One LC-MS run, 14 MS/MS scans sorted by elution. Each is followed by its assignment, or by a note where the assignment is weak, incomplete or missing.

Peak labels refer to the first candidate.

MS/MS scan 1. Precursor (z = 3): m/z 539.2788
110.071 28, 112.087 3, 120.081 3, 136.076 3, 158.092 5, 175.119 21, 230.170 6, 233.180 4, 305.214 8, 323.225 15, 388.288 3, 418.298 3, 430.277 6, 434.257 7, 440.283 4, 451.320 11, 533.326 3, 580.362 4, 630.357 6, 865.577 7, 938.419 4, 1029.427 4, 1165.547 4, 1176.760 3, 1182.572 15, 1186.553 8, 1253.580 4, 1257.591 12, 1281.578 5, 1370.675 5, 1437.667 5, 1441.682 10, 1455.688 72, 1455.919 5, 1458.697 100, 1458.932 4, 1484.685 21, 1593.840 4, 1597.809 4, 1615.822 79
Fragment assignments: {"parent": 1615.822, "y1": 175.119, "y11": 1182.572, "b9": 1257.591, "cleaved tag": 305.214, "b8": 1186.553, "b1": 434.257, "y4": 430.277, "y6": 630.357, "b10": 1370.675, "y1-NH3": 158.092, "y11-NH3": 1165.547, "y9-NH3": 938.419, "b2": 533.326, "imm(R-NH3)": 112.087}
Possible identities:
1) [TMTpro]-EVQSSEAEALAR plus a sodium ion in place of a proton (+21.982 Da), site not determined - 90%
Protein match: DIRAS family GTPase 2 (Diras2, A0A8I5ZKR8); Residues: 130-141; Neutral mass: 1614.815 Da

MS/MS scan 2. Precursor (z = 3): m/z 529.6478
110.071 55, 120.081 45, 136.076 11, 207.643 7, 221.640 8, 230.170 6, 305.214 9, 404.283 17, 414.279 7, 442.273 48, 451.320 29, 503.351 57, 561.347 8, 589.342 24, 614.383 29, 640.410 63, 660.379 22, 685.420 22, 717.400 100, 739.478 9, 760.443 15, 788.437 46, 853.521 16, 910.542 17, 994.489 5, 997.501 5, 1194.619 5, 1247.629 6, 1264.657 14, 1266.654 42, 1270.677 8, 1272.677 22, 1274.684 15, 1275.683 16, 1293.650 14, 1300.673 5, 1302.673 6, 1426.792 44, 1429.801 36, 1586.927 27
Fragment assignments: {"b4": 717.400, "imm(H)": 110.071, "b1": 442.273, "b5": 788.437, "imm(F)": 120.081, "y2": 614.383, "y1": 451.320, "b2": 589.342, "y3": 685.420, "b3": 660.379, "a5": 760.443, "imm(Y)": 136.076, "cleaved tag": 305.214, "b1(2+)": 221.640, "a2": 561.347, "a1": 414.279}
Possible identities:
1) [TMTpro]-HFAGALAYK[TMTpro] isolated at M+1 - 90%
Intensity explained: 51%; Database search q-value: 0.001; Neutral mass: 1585.922 Da (M+1 peak)

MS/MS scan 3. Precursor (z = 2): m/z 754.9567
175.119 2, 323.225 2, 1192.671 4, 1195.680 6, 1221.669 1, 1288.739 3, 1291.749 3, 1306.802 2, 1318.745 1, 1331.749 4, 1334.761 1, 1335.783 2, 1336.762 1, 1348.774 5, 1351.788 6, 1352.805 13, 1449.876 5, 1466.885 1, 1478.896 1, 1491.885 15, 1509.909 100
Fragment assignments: {"y1": 175.119}
Possible identities:
1) [TMTpro]-FSEVLK[TMTpro]R with a sodium ion in place of a proton (+21.982 Da) (unlocalised) - 40%
2) anything else - 60%
Neutral mass: 1507.899 Da

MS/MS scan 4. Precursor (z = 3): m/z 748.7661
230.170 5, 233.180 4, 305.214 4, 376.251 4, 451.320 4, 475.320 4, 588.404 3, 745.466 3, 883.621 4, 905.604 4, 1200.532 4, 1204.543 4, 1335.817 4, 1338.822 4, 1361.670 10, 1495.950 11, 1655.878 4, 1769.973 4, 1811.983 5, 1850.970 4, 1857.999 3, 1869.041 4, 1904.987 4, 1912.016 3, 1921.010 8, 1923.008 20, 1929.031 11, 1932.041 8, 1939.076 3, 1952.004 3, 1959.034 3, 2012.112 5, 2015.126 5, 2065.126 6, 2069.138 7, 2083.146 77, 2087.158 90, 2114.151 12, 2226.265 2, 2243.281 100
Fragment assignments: {"b9": 1361.670, "y2": 883.621, "b1": 376.251, "cleaved tag": 305.214, "y1": 451.320, "y10": 1869.041, "y9": 1769.973, "b2": 475.320, "b3": 588.404}
Possible identities:
1) [TMTpro]-AVLFC[Carbamidomethyl]LSEDK[TMTpro]K[TMTpro] with a sodium ion in place of a proton (+21.982 Da) (unlocalised) - 40%
2) anything else - 60%
Neutral mass: 2243.276 Da

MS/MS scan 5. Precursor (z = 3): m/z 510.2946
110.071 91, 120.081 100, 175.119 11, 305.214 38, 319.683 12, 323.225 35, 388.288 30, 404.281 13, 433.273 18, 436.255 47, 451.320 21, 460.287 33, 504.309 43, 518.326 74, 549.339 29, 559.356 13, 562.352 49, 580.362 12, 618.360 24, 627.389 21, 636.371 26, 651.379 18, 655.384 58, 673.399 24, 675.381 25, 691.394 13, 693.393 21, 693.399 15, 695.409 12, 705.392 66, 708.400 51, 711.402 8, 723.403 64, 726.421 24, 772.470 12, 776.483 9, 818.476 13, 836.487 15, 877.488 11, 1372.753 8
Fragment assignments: {"imm(F)": 120.081, "y6-H2O": 655.384, "b5": 708.400, "b3": 504.309, "cleaved tag": 305.214, "y4": 460.287, "y6": 673.399, "b4": 651.379, "b2": 433.273, "y5": 559.356, "y1": 175.119, "y8": 877.488}
Possible identities:
1) [TMTpro]-GAAFGFNVIATR isolated at M+1 - 99%
Intensity explained: 35%; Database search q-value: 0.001; Neutral mass: 1527.862 Da (M+1 peak)

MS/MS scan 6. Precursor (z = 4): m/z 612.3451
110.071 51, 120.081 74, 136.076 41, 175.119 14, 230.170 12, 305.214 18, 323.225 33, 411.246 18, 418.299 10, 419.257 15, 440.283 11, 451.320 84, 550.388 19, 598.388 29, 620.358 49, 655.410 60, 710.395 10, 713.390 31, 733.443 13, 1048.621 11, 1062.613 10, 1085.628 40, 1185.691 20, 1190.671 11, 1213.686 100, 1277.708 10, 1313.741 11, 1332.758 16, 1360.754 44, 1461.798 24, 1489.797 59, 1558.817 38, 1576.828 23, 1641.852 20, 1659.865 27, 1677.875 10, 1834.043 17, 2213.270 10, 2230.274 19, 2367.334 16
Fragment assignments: {"b8": 1213.686, "y1": 451.320, "imm(F)": 120.081, "y3": 655.410, "b10": 1489.797, "b9": 1360.754, "b7": 1085.628, "b11-H2O": 1558.817, "y2": 598.388, "b12-H2O": 1659.865, "a10": 1461.798, "b11": 1576.828, "a8": 1185.691, "cleaved tag": 305.214, "a9": 1332.758, "b12": 1677.875}
Possible identities:
1) [TMTpro]-VRPGELEQFESTIGFK[TMTpro] isolated at M+1 - 99%
Intensity explained: 59%; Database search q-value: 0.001; Protein match: Erythrocyte membrane protein band 4.1-like 2 (Epb41l2, A0A0G2K162); Residues: 454-469; Neutral mass: 2445.351 Da (M+1 peak)

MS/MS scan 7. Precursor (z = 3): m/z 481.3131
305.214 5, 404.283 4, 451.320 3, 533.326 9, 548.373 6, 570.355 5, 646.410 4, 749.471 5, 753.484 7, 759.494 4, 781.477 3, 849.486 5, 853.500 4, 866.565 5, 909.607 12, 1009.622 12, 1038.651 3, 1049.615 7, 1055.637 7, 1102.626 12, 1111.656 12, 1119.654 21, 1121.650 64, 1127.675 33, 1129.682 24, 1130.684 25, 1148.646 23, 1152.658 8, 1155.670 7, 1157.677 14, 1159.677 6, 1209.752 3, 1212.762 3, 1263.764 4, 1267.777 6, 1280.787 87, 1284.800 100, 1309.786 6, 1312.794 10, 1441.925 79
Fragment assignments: -
Possible identities: no reliable match
Neutral mass: 1440.917 Da

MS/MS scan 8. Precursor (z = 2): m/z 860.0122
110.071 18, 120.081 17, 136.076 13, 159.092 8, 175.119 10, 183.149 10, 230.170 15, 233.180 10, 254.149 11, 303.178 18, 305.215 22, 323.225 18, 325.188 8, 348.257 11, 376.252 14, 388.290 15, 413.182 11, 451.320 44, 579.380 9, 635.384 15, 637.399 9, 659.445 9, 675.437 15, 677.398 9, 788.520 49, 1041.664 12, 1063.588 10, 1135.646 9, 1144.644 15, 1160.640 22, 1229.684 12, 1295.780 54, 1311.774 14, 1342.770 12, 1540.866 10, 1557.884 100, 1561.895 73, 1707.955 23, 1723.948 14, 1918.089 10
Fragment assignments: {"cleaved tag": 305.215, "y3": 303.178, "b1": 376.252, "b8-H2O": 1041.664, "y13": 1342.770, "y12": 1229.684, "a1": 348.257, "y1": 175.119, "b4": 659.445}
Possible identities:
1) [TMTpro]-ALGLTVSLIQDAGR isolated at M+1 - 85%
2) anything else - 15%
Intensity explained: 15%; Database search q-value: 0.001; Protein match: Peptidyl-tRNA hydrolase 2, mitochondrial (Ptrh2, F6S1A7); Residues: 137-150; Neutral mass: 1718.010 Da (M+1 peak)

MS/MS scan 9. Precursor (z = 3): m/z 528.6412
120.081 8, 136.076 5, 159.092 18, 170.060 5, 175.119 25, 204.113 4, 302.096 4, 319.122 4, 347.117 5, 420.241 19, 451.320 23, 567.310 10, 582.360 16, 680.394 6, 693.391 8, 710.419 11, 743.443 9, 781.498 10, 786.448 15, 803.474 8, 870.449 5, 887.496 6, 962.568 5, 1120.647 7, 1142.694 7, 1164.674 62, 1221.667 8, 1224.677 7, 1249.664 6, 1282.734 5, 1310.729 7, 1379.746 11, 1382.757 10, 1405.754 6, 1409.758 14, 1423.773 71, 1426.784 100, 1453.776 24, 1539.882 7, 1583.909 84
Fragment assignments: -
Possible identities: unknown
Neutral mass: 1582.902 Da

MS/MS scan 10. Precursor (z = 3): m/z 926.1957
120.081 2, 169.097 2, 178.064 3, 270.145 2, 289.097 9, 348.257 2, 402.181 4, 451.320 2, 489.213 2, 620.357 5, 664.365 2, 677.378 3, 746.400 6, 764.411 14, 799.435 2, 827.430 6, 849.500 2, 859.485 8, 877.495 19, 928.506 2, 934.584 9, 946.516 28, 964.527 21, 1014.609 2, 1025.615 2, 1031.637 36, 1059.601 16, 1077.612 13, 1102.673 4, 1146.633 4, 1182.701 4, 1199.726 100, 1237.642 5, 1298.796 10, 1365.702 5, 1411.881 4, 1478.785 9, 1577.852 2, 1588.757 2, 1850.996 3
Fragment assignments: {"y11": 1199.726, "y9": 1031.637, "b7-H2O": 946.516, "b7": 964.527, "b6": 877.495, "b8-H2O": 1059.601, "b5": 764.411, "b8": 1077.612, "y12": 1298.796, "b11": 1478.785, "y8": 934.584, "int C[Carbamidomethyl]Q": 289.097, "b6-H2O": 859.485, "b5-H2O": 746.400, "b9": 1237.642, "b10": 1365.702, "b3": 620.357, "int LC[Carbamidomethyl]Q": 402.181, "y10": 1102.673, "y11-NH3": 1182.701, "y13": 1411.881, "b4": 677.378, "y9-NH3": 1014.609, "b12": 1577.852, "a6": 849.500, "int SLC[Carbamidomethyl]Q": 489.213, "int PA": 169.097}
Possible identities:
1) [TMTpro]-SLDGSISLC[Carbamidomethyl]QLVPAPPTVLHVLR - 99%
Intensity explained: 91%; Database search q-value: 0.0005; Protein match: WD repeat domain 13 (Wdr13, G3V6Q3); Residues: 192-214; Neutral mass: 2775.565 Da

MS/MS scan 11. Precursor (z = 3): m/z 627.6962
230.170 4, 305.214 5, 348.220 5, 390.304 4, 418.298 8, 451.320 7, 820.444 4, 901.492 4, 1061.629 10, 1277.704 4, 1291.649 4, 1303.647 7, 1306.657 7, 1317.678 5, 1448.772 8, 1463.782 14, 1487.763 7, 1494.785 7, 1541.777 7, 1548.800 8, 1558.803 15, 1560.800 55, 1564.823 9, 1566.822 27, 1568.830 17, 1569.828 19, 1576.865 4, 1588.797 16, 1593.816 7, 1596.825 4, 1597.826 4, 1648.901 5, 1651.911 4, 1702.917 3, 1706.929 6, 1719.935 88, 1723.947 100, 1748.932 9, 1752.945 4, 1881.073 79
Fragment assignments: -
Possible identities: unknown
Neutral mass: 1880.067 Da

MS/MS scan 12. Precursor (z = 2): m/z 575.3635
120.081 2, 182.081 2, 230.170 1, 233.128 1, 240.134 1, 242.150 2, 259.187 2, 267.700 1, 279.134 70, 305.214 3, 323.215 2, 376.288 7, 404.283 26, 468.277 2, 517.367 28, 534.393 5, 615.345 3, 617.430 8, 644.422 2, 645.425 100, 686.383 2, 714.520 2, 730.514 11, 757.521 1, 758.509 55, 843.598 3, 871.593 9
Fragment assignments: {"b3": 645.425, "y2": 279.134, "b4": 758.509, "b2": 517.367, "b1": 404.283, "a4": 730.514, "b5": 871.593, "a3": 617.430, "a1": 376.288, "cleaved tag": 305.214, "a5": 843.598, "y1": 182.081, "int IQ": 242.150}
Possible identities:
1) [TMTpro]-VIQIIPY - 50%
2) [TMTpro]-VLQIIPY - 50%
Neutral mass: 1148.712 Da

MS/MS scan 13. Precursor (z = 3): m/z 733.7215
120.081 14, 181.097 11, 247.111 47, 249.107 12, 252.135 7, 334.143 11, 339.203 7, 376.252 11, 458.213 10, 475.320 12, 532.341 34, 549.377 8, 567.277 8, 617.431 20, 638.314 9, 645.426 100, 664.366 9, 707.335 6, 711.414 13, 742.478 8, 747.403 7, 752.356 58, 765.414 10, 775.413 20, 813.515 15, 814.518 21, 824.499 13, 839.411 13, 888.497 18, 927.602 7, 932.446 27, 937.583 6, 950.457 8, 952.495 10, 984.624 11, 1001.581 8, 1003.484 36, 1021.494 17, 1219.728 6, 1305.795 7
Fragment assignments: {"b4": 752.356, "b7-H2O": 1003.484, "b6-H2O": 932.446, "b7": 1021.494, "y7": 839.411, "y8": 952.495, "b3": 638.314, "b2": 567.277, "b6": 950.457}
Possible identities:
1) [TMTpro]-DM[Oxidation]ANPTALLLSAVMM[Dioxidation]LR - 20%
2) [TMTpro]-DM[Oxidation]ANPTALLLSAVM[Dioxidation]MLR - 15%
3) anything else - 65%
Neutral mass: 2198.143 Da

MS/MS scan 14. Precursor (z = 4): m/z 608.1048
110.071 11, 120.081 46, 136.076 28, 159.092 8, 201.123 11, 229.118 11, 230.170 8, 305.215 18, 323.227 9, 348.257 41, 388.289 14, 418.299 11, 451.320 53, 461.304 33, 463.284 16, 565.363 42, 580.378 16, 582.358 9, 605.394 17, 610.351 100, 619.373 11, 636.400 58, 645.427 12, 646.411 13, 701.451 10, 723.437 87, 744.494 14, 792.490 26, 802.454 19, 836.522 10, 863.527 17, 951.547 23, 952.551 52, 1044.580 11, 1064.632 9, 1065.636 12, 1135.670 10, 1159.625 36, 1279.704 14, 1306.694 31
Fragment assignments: {"b3": 610.351, "b4": 723.437, "y3": 636.400, "y1": 451.320, "b6+i": 952.551, "imm(F)": 120.081, "y2": 565.363, "y5": 792.490, "b6": 951.547, "cleaved tag": 305.215, "y6": 863.527, "b2": 463.284, "b7+i": 1065.636, "int LD": 229.118, "int SL": 201.123, "y3-NH3": 619.373, "b5": 836.522, "b8": 1135.670, "b7": 1064.632, "a3": 582.358}
Possible identities:
1) [TMTpro]-GTFLLDLAETSLAGVANK[TMTpro] isolated at M+1 - 99%
Intensity explained: 63%; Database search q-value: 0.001; Neutral mass: 2428.390 Da (M+1 peak)

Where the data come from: The biological material was derived from Rattus norvegicus. Sample conditions: material: hippocampus; time: aged (70 weeks old at start); tmt mix: ethanol gavage and water gavage rats; fraction: 5. The proteins had been digested by trypsin. MS used: Q Exactive HF.